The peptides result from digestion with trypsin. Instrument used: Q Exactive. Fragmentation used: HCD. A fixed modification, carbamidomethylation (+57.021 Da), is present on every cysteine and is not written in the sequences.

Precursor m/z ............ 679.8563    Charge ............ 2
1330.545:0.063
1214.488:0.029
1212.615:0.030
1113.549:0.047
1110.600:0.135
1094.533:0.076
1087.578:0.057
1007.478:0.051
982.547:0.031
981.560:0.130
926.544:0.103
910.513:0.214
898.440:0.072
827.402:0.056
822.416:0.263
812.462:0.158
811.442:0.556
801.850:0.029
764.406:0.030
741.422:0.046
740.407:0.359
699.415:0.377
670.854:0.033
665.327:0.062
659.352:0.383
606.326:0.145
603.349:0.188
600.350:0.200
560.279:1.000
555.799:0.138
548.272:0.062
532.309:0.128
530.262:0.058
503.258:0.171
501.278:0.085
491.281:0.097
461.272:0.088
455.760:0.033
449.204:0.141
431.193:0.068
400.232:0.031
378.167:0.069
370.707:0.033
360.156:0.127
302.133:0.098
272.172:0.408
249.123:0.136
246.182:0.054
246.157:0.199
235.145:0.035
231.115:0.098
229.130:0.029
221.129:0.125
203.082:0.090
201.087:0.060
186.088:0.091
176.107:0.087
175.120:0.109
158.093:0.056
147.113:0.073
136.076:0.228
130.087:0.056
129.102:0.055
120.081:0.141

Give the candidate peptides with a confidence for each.
1. FTEAVAHAASQVK	0.99

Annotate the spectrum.
147.113 y1, 246.182 y2, 461.272 y4, 532.309 y5, 603.349 y6, 740.407 y7, 370.707 y7++, 811.442 y8, 910.513 y9, 455.760 y9++, 981.560 y10, 491.281 y10++, 1110.600 y11, 555.799 y11++, 606.326 y12++, 249.123 b2, 378.167 b3, 449.204 b4, 548.272 b5, 827.402 b8, 898.440 b9, 1113.549 b11, 1212.615 b12, 129.102 y1-H2O, 130.087 y1-NH3, 231.115 b2-H2O, 360.156 b3-H2O, 431.193 b4-H2O, 530.262 b5-H2O, 221.129 a2, 670.854 precursor-H2O++, 201.087 internal EA, 302.133 internal TEA, 120.081 immonium F

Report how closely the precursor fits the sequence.
Calculated m/z: 679.8568; error: -0.7 ppm.

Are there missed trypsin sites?
None present.

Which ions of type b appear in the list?
b2, b3, b4, b5, b8, b9, b11 and b12.

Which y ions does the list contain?
y1, y2, y4, y5, y6, y7, y8, y9, y10, y11 and y12.